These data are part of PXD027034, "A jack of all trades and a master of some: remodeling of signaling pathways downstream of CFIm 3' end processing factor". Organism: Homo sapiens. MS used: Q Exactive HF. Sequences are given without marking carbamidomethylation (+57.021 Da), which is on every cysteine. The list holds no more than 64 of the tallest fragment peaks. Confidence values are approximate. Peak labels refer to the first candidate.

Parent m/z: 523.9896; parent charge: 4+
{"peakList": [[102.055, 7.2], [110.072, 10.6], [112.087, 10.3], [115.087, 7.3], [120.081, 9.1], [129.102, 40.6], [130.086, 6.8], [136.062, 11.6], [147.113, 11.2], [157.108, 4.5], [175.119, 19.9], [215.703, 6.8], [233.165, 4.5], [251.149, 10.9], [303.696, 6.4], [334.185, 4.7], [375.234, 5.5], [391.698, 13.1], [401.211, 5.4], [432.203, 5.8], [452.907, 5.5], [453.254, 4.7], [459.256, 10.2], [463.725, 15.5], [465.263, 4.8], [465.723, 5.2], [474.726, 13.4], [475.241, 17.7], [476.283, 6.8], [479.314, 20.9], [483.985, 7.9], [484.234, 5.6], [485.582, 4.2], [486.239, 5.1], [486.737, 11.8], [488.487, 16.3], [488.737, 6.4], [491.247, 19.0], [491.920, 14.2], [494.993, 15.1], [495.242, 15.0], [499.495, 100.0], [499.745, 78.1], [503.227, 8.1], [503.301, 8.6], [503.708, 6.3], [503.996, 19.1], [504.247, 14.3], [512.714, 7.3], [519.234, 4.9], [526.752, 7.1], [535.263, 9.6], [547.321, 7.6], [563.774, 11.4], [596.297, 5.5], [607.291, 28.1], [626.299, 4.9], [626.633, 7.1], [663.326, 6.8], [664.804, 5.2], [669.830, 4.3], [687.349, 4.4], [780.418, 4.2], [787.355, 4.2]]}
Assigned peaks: 175.119 y1, 432.203 y3, 519.234 y4, 486.737 y8^2, 535.263 y9^2, 563.774 y10^2, 607.291 y11^2, 664.804 y12^2, 251.149 b4^2, 512.714 b9^2, 157.108 y1-H2O, 787.355 y6-NH3, 526.752 y9-NH3^2, 334.185 b6-H3PO4^2, 391.698 b7-H3PO4^2, 463.725 b9-H3PO4^2, 503.708 b9-H2O^2, 596.297 b12-H3PO4^2, 499.495 prec-H3PO4^4, 102.055 imm(E), 112.087 imm(R-NH3), 499.745 prec-H3PO4^4 iso1
Candidates:
- TSRRPS(+79.97)DSGPPAERSPCR - moderate
- TS(+79.97)RRPSDSGPPAERSPCR - very weak
- T(+79.97)SRRPSDSGPPAERSPCR - very weak
These differ only in where the modification sits.
Protein's organism: Homo sapiens
Observed mass: 2091.929 Da